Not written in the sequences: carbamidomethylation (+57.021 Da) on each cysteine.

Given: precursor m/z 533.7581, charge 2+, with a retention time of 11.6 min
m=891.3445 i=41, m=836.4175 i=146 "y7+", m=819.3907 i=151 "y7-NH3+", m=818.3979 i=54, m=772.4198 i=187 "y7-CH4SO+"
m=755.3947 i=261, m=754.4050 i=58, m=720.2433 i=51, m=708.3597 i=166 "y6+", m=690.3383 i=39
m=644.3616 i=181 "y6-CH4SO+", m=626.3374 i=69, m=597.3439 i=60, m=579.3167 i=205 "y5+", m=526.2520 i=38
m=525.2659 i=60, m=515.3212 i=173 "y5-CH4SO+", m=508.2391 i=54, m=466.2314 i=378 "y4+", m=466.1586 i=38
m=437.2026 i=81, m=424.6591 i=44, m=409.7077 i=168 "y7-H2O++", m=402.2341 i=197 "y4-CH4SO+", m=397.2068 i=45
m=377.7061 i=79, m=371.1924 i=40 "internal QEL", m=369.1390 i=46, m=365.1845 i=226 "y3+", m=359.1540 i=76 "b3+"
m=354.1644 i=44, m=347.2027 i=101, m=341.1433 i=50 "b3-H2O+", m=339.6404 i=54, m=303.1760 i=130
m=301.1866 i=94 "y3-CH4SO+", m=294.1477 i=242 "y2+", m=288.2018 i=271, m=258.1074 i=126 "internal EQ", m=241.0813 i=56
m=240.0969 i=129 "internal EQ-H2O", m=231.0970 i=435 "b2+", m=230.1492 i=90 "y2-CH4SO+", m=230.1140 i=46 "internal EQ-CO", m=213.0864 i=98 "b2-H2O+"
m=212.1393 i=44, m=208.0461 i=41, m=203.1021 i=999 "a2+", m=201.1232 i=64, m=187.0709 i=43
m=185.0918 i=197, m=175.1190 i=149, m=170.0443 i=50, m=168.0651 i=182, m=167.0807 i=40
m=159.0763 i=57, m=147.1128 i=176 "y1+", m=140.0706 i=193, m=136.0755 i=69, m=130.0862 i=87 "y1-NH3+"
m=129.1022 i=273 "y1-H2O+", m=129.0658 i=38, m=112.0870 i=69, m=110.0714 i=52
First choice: TEQELTAM[Oxidation]K
Chance of being right: 0.99
Modified residues: oxidation on M8
Calculated mass: 1065.5012 Da
Precursor mass error: +0.4 ppm
Bonds covered: 7 of 8
Neutral mass: 1065.502 Da

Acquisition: The digestion used trypsin. Note that the data were acquired on Q Exactive with HCD fragmentation.